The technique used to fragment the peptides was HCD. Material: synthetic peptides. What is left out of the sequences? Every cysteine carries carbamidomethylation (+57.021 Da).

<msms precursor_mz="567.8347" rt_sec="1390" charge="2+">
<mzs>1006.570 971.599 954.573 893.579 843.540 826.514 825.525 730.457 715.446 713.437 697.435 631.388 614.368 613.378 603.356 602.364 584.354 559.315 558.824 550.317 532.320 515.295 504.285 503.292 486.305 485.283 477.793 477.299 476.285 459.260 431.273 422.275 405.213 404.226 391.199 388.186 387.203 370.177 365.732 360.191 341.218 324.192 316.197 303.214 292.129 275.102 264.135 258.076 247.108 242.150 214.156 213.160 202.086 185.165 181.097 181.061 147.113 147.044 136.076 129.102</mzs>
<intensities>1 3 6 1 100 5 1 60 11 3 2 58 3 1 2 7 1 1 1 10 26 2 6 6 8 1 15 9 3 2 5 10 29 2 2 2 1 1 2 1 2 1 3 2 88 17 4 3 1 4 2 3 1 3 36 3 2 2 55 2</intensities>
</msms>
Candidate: YQLVVTQRK
Certainty: confident
PTMs: none; Formula: C51H87N15O14; Mass error: -0.7 ppm; Observed mass: 1133.655 Da
Matched peaks:
843.540: y7
292.129: b2
730.457: y6
631.388: y5
136.076: immonium Y
405.213: b3
532.320: y4
275.102: b2-NH3
477.793: y8-NH3²⁺
422.275: y7²⁺
477.299: y8-H2O²⁺
486.305: y8²⁺
504.285: b4
954.573: y8-NH3
826.514: y7-NH3
431.273: y3
242.150: internal QL
264.135: a2
614.368: y5-NH3
713.437: y6-NH3
185.165: internal LV-CO
213.160: internal LV
971.599: y8
476.285: a4
316.197: y5²⁺
515.295: y4-NH3
129.102: y1-H2O
341.218: internal QLV
365.732: y6²⁺
388.186: b3-NH3
303.214: y2
214.156: internal QL-CO
147.113: y1
485.283: internal VTQR
825.525: y7-H2O
387.203: b3-H2O
613.378: y5-H2O
558.824: parent-H2O²⁺